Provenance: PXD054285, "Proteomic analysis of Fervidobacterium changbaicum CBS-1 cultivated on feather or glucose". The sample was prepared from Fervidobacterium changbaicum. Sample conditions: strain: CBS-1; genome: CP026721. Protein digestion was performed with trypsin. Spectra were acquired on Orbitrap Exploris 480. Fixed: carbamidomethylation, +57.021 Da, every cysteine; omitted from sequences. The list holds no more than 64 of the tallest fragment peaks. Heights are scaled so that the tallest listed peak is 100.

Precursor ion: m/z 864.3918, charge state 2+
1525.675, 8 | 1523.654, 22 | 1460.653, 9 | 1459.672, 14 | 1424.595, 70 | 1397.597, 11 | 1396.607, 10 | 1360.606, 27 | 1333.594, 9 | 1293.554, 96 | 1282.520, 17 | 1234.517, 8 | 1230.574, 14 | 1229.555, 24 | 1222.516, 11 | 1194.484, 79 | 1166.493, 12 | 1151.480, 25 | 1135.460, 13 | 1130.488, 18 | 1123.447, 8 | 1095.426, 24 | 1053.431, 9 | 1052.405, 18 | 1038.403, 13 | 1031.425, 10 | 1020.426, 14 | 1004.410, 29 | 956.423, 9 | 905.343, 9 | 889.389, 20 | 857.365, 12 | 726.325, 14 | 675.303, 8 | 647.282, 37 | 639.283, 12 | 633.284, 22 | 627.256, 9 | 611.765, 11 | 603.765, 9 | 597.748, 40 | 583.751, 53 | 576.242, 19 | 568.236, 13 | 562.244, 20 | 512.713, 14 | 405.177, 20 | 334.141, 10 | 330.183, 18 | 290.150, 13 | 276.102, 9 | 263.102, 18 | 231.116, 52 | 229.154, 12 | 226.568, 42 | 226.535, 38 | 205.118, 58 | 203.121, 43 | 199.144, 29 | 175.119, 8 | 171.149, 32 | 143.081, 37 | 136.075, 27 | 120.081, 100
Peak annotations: y2 205.118, b2 143.081, b3 290.150, b4 405.177, b5 568.236, b6 639.283, b9 1038.403, b10 1095.426, b11 1194.484, b11^2+ 597.748, b12 1293.554, b12^2+ 647.282, b13 1424.595, b14 1523.654, b10-64 1031.425, b11-64 1130.488, b12-64 1229.555, b13-64 1360.606, b14-64 1459.672, a11 1166.493, a13 1396.607, int VV-28 171.149, int VV 199.144, int VM-28 203.121, int VM 231.116, int FD 263.102, int VVM 330.183, int AFD 334.141, F immonium 120.081, Y immonium 136.075
Candidate: AAFDYAM(ox)DHGVVMVVS
Match probability: 99%
Mods: oxidation on M7
Error: -0.2 ppm
Intensity explained: 64%
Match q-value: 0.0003
Source protein: Peptidase S8 (CBS1_04240, A0ABX5QRB4)
Location: 302-317
Observed mass: 1726.769 Da
Cleavage: one end was not made by the enzyme
Order not fixed by the main ion series: M7-H9, V15-S16